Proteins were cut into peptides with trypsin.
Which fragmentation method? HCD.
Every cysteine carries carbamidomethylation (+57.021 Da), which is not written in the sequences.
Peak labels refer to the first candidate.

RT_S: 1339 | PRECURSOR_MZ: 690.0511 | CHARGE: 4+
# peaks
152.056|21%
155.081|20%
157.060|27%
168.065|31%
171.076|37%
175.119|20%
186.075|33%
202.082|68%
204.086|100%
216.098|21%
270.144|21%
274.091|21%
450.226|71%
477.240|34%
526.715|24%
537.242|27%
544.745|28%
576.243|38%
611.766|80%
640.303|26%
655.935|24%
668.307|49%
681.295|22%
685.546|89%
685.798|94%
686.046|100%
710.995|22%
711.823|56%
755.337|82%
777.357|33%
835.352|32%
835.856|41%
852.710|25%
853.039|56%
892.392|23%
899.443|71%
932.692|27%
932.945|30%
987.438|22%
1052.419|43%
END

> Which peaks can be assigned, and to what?
175.119	y1 +R
477.240	y5
640.303	y6 +Y
777.357	y7 +H
892.392	y8 +D
1052.419	y9 +C
526.715	y9++
576.243	y10++ +V
611.766	y11++ +A
668.307	y12++ +L
711.823	y13++ +S
755.337	y14++ +S
835.352	y15++ +C
852.710	y23+++
202.082	b2 +SN
987.438	b9
544.745	b10++ +T
685.546	prec-H2O++++
685.798	prec-NH3++++
216.098	internal SQ
686.046	prec-NH3++++ iso1
835.856	y15++ iso1
853.039	y23+++ iso1

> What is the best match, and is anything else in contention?
SNSQKPETDTCSSLAVCDHYASGSR (99%)

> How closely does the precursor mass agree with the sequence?
The theoretical m/z is 690.0514, which gives an error of -0.5 ppm.

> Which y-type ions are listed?
y1, y5, y6, y7, y8, y9, y10, y11, y12, y13, y14, y15 and y23.

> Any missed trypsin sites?
No.